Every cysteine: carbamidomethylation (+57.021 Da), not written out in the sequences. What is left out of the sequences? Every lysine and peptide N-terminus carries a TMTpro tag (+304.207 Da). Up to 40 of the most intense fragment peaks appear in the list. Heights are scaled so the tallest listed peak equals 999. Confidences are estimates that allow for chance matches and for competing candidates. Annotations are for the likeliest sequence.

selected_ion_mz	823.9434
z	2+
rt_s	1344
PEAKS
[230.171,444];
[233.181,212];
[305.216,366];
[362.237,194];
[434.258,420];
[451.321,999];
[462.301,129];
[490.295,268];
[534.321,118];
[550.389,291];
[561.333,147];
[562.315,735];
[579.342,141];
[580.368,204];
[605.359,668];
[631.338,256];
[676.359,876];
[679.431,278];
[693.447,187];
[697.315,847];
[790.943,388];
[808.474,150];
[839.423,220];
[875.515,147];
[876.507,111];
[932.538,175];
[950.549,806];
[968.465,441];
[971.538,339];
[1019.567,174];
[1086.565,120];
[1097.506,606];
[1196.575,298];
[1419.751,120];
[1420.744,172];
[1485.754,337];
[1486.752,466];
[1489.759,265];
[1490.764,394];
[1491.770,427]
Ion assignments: 451.321 y1; 550.389 y2; 679.431 y3; 808.474 y4; 971.538 y5; 1086.565 y6; 362.237 b1; 490.295 b2; 561.333 b3; 676.359 b4; 839.423 b5; 968.465 b6; 1097.506 b7; 1196.575 b8; 462.301 a2; 305.216 intact tag
Putative peptide: GQADYEEVK, probability 90%
Modified residues: only the fixed ones | Calculated mass: 1645.8808 Da | Matched intensity: 41% | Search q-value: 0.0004 | Species: Homo sapiens | Neutral mass: 1645.872 Da | Stretches of unproven order: none

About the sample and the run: Species: Homo sapiens. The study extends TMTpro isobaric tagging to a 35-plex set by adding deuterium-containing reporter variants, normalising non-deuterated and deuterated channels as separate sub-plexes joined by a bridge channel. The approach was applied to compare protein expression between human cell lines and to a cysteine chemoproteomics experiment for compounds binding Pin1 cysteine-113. The sample: material: cells. Digestion: trypsin. Acquired with HCD fragmentation.